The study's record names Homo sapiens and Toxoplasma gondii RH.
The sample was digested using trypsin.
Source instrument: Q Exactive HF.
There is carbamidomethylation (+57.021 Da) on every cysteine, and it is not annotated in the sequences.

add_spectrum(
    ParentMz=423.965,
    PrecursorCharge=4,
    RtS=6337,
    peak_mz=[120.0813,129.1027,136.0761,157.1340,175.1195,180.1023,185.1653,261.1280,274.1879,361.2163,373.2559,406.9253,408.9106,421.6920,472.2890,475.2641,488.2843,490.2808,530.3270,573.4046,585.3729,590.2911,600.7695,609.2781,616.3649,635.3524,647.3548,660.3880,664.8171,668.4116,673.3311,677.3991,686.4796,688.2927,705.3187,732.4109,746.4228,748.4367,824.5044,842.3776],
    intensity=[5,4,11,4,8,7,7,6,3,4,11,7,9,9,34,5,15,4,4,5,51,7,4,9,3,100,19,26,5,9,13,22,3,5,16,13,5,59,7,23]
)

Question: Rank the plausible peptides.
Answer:
- YALKDFLHDDNSVR, 0.99

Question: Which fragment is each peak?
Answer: 120.0813 immonium F, 136.0761 immonium Y, 175.1195 y1, 274.1879 y2, 361.2163 y3, 421.6920 y7(2+), 475.2641 y4, 590.2911 y5, 600.7695 y10-NH3(2+), 609.2781 y10(2+), 664.8171 y11-NH3(2+), 673.3311 y11(2+), 688.2927 y6-NH3, 705.3187 y6, 842.3776 y7
Probably mixed in: VLFDVVR, 2+, precursor 424.26. Ions: 373.2559 y3, 488.2843 y4, 635.3524 y5, 748.4367 y6